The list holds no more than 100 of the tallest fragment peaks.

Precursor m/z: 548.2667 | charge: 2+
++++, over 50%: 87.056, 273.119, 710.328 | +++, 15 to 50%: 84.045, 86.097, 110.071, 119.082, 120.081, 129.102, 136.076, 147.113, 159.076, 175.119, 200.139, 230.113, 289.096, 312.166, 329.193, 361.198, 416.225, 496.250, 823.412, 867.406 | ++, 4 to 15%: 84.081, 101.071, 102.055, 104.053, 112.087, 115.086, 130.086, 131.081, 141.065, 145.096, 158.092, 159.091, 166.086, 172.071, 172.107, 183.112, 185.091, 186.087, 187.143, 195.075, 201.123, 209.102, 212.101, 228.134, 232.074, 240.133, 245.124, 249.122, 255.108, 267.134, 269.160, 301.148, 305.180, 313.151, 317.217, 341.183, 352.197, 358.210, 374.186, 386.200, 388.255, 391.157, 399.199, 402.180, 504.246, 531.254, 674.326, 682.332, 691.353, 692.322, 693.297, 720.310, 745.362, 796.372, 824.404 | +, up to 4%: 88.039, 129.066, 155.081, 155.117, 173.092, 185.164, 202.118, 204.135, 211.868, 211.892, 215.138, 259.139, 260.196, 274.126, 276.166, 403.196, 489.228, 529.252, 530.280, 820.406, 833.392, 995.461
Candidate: TGNIYMSPGR
Probability: 0.99
Formula: C46H74N14O15S
Calculated mass: 1094.5179 Da
Intensity explained: 44%
Bond coverage: 6 of 9
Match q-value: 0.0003
Observed mass: 1094.519 Da
Order not shown by the fragments: T1-G2, Y5-M6, P8-G9
Interpreted peaks: 175.119 = y1 +R | 329.193 = y3 +PG | 416.225 = y4 +S | 710.328 = y6 +YM | 823.412 = y7 +I | 159.076 = b2 +TG | 273.119 = b3 +N | 386.200 = b4 +I | 158.092 = y1-17 | 312.166 = y3-17 | 399.199 = y4-17 | 529.252 = y5-18 | 692.322 = y6-18 | 693.297 = y6-17 | 489.228 = y9-17(2+) | 141.065 = b2-18 | 255.108 = b3-18 | 531.254 = b5-18 | 131.081 = a2 | 245.124 = a3 | 358.210 = a4 | 86.097 = imm. L/I | 87.056 = imm. N | 104.053 = imm. M | 112.087 = imm. R-17 | 136.076 = imm. Y

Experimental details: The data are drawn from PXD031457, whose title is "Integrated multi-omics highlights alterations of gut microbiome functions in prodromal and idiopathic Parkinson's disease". Recorded for this sample: organism: human gut metagenome; material: feces. Proteolysis was carried out with trypsin. Instrument used: Q Exactive HF.